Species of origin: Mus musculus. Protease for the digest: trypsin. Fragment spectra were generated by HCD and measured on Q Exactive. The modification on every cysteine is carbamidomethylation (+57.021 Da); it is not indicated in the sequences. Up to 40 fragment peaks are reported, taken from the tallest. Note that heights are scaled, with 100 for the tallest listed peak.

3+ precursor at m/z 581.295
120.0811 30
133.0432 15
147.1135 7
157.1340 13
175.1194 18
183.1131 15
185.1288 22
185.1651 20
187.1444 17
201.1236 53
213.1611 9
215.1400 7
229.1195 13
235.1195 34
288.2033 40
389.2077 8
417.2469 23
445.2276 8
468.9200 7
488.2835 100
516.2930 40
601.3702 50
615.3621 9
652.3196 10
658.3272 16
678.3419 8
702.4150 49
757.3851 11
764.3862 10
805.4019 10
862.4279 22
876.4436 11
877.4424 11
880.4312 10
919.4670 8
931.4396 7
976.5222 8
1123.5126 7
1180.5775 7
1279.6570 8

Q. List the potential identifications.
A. EVPHVGGFGCTLAELR (99%)

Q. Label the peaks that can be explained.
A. 488.2835 y4; 201.1236 a2; 601.3702 y5; 702.4150 y6; 288.2033 y2; 235.1195 int. PH; 120.0811 imm F; 417.2469 y3; 185.1288 int. LA; 175.1194 y1; 187.1444 int. TL-CO; 658.3272 b7-H2O; 133.0432 imm C(cam); 157.1340 int. LA-CO; 229.1195 b2; 757.3851 y14^2+; 880.4312 b9; 805.4019 b8-H2O; 919.4670 y8; 1279.6570 y12; 215.1400 int. TL; 1123.5126 b11-H2O; 1180.5775 y11

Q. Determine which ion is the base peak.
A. m/z 488.2835: y4, the last 4 residues (AELR), charge 1+.

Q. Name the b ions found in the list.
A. b2 and b9.

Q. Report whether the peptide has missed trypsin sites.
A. It has none.